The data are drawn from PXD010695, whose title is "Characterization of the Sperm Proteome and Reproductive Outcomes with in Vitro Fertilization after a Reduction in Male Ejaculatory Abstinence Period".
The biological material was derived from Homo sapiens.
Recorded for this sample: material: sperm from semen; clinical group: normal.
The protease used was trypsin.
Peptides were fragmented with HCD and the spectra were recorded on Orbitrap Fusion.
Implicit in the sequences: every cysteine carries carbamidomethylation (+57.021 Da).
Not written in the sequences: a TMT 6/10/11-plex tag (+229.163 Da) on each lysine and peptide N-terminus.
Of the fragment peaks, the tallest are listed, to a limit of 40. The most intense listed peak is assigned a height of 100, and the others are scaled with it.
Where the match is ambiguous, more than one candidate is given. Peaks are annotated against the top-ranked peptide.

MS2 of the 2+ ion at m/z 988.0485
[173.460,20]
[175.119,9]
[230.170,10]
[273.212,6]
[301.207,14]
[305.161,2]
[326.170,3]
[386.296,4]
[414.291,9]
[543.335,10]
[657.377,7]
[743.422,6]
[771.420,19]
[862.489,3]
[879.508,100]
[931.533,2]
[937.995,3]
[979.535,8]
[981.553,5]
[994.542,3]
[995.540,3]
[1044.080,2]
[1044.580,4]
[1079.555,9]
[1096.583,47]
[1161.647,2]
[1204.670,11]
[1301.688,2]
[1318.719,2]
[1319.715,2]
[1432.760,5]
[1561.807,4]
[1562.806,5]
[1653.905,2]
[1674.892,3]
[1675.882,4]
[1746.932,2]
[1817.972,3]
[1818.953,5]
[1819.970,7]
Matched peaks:
  879.508 y7+
  1096.583 b8+
  771.420 b5+
  301.207 b1+
  1204.670 y10+
  230.170 cleaved tag
  543.335 b3+
  1079.555 b8-NH3+
  414.291 b2+
  175.119 y1+
  979.535 prec-NH3++
  657.377 b4+
  743.422 a5+
  273.212 a1+
  981.553 b7+
  1432.760 y12+
  1562.806 y13+ isotope
  1561.807 y13+
  386.296 a2+
  1675.882 y14+ isotope
  995.540 y8+ isotope
  862.489 y7-NH3+
  1674.892 y14+
  994.542 y8+
  326.170 internal-PLD
  1319.715 y11+ isotope
  1318.719 y11+
  1301.688 y11-NH3+
  305.161 y2-NH3+
  1653.905 b13+
Best hit: AIENNPLDPSLFLFR
Reliability: secure
Modifications: only the fixed ones
Molecular formula: C89[13C]4H144N21[15N]O25
Error: +2.4 ppm
Explained intensity: 86%
Backbone bonds with an ion: 9 of 14
Residues the ladder does not order: P6-L7, P9-L13